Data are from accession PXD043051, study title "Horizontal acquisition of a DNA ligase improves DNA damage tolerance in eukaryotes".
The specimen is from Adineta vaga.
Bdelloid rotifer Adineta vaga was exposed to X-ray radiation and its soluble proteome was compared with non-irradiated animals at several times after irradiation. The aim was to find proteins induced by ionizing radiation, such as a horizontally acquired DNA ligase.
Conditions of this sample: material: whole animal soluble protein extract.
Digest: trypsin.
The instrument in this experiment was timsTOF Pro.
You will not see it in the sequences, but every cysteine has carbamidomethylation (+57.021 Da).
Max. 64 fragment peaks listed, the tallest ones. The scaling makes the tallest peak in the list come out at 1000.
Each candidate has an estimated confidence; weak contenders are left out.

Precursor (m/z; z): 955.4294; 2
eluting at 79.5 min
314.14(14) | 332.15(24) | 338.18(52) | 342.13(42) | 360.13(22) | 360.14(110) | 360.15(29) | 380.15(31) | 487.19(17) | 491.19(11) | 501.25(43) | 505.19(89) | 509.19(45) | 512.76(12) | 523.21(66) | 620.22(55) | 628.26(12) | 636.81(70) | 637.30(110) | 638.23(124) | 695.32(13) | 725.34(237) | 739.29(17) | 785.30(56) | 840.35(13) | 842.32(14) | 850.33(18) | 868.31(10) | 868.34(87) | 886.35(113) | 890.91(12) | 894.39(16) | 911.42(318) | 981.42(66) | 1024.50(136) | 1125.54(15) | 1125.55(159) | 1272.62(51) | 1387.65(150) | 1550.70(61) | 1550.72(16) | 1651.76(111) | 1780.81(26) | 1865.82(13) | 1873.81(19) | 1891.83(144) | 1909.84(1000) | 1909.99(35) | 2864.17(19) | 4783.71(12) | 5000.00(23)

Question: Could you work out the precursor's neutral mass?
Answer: M = (m/z − 1.00728) × 2 = 1908.844 Da.

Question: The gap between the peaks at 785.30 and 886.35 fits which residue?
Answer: Delta = 101.05; match: threonine (T) (residue mass 101.05).

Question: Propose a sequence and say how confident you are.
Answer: [Acetyl]-TESYDFTLWSHYYR
Confidence: confident, 99%

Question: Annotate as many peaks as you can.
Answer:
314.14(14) ? | 332.15(24) a(3) | 338.18(52) y(2) | 342.13(42) b(3)-H2O | 360.13(22) ? | 360.14(110) b(3) | 360.15(29) ? | 380.15(31) int ESY | 487.19(17) ? | 491.19(11) ? | 501.25(43) y(3) | 505.19(89) b(4)-H2O | 509.19(45) ? | 512.76(12) y(7)++ | 523.21(66) b(4) | 620.22(55) b(5)-H2O | 628.26(12) ? | 636.81(70) y(9)++ | 637.30(110) ? | 638.23(124) b(5) | 695.32(13) ? | 725.34(237) y(5) | 739.29(17) ? | 785.30(56) b(6) | 840.35(13) ? | 842.32(14) ? | 850.33(18) ? | 868.31(10) ? | 868.34(87) b(7)-H2O | 886.35(113) b(7) | 890.91(12) ? | 894.39(16) y(6)-NH3 | 911.42(318) y(6) | 981.42(66) b(8)-H2O | 1024.50(136) y(7) | 1125.54(15) y(8) | 1125.55(159) ? | 1272.62(51) y(9) | 1387.65(150) y(10) | 1550.70(61) y(11) | 1550.72(16) ? | 1651.76(111) ? | 1780.81(26) ? | 1865.82(13) ? | 1873.81(19) ? | 1891.83(144) ? | 1909.84(1000) prec | 1909.99(35) ? | 2864.17(19) ? | 4783.71(12) ? | 5000.00(23) ?

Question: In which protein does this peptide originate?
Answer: N-acylglucosamine 2-epimerase (JYZ213_LOCUS33053, A0A819CRU7, Adineta steineri), residues 2 to 15 (other genes whose proteins hold it: 3).

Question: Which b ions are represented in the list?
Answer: b3, b4, b5, b6 and b7.